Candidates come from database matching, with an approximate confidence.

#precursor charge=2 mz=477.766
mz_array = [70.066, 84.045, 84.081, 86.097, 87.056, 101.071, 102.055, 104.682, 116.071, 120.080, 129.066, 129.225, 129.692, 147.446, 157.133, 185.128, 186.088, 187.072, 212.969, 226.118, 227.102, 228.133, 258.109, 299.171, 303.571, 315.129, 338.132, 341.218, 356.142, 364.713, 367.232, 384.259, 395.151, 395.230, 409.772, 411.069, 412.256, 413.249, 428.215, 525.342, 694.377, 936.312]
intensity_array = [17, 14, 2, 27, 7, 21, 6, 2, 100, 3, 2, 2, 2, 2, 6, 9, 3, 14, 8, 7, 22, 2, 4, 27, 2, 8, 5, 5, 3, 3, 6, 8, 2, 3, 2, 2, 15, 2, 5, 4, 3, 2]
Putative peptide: LANLLGEQP, 0.95
Modified residues: none
Chemical formula: C42H71N11O14
Monoisotopic mass: 953.5182 Da
Backbone bonds with an ion: 5 of 8
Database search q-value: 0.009
Source protein: 2-oxo-4-hydroxy-4-carboxy-5-ureidoimidazoline decarboxylase (URAD, A5PJD0)
Labelled peaks:
mz,ion
116.071,y1 +P
185.128,b2 +LA
299.171,b3 +N
412.256,b4 +L
525.342,b5 +L
226.118,y2-18
227.102,y2-17
356.142,y3-17
395.230,b4-17
694.377,b7-17
157.133,a2
384.259,a4
186.088,int. AN
187.072,int. GE
228.133,int. NL
258.109,int. EQ
315.129,int. GEQ
341.218,int. NLL
428.215,int. LGEQ
70.066,imm(P)
84.045,imm(E-18)
86.097,imm(L/I)
87.056,imm(N)
101.071,imm(Q)
102.055,imm(E)

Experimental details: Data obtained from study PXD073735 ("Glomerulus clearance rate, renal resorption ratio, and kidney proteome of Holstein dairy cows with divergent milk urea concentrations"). Taxonomy: Bos taurus. Sample conditions: strain: German Holstein; material: kidney cortex and medulla; medium: total mixed ration, 15% crude protein. Cleavage enzyme: trypsin. The instrument was Q Exactive HF.